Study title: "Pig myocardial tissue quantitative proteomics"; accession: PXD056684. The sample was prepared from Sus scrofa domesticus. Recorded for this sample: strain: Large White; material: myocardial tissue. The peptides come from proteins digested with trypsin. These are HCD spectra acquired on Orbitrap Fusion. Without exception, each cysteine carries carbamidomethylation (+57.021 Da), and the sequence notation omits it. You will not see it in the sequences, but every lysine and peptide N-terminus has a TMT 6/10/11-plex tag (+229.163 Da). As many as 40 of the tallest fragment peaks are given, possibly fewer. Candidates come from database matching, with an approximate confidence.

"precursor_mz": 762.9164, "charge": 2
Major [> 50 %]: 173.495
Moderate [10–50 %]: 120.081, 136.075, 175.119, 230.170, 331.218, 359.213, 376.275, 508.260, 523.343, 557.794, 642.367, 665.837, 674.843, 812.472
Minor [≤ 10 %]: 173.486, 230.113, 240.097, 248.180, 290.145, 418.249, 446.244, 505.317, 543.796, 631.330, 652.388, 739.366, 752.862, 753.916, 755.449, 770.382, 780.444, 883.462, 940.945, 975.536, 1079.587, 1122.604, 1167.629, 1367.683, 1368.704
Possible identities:
1) ESPVLGYFIDR (prob. 99%)
Modified residues: only the fixed ones
Calculated monoisotopic mass: 1523.8187 Da
Intensity explained: 45%
Precursor neutral mass: 1523.818 Da
Order not shown by the fragments: P3-V4
Matched peaks:
175.12,y1
290.15,y2
770.38,y6
883.46,y7
1079.59,y9
359.21,b1
446.24,b2
642.37,b4
755.45,b5
812.47,b6
975.54,b7
1122.60,b8
331.22,a1
418.25,a2
753.92,p-H2O^2
120.08,immonium F
136.08,immonium Y
230.17,whole tag